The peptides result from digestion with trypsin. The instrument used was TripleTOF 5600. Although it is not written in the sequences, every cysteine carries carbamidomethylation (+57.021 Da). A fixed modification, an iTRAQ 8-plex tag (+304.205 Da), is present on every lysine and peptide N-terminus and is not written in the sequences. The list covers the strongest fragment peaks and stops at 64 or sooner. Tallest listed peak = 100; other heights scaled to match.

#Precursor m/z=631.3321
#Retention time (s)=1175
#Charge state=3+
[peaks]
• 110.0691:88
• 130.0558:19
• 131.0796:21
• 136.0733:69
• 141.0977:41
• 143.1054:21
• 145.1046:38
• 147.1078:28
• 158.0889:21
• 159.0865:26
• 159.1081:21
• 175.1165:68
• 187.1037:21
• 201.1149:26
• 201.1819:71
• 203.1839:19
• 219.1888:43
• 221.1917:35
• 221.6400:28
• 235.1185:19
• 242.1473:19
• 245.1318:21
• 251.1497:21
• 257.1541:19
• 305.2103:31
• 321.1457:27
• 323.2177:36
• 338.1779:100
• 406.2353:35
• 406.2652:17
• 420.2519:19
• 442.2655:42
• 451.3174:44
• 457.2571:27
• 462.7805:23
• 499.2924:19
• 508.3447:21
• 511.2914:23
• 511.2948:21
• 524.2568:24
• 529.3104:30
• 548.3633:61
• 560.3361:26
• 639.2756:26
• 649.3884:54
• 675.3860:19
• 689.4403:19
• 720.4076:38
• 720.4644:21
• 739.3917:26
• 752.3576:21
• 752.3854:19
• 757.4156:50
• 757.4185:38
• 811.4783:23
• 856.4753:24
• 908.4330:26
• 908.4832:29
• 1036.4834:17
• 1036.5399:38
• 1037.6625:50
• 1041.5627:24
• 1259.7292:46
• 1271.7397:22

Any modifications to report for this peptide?
Nope.

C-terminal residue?
Arginine, written R.

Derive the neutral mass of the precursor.
Applying (m/z − 1.00728) × 3 yields 1890.974 Da.

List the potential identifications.
HSIDVGAGVIDADYR
Estimated confidence: confident

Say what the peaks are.
175.1165 -> y1, 338.1779 -> y2, 524.2568 -> y4, 639.2756 -> y5, 752.3576 -> y6, 908.4330 -> y8, 442.2655 -> b1, 221.6400 -> b1²⁺, 529.3104 -> b2, 757.4156 -> b4, 856.4753 -> b5, 457.2571 -> b6²⁺, 1041.5627 -> b8, 720.4076 -> b12²⁺, 511.2914 -> b2-H2O, 739.3917 -> b4-H2O, 110.0691 -> Imm-H, 136.0733 -> Imm-Y, 305.2103 -> intact tag

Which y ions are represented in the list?
y1, y2, y4, y5, y6 and y8.

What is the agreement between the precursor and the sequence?
By calculation the m/z is 631.3320, which means an error of +0.1 ppm.

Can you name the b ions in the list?
b1, b2, b4, b5, b6, b8 and b12.

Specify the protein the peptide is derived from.
Deoxyuridine 5'-triphosphate nucleotidohydrolase (Ahy_A07g032370, A0A445C6R4), residues 156 to 170; number of other genes with the same peptide: 2.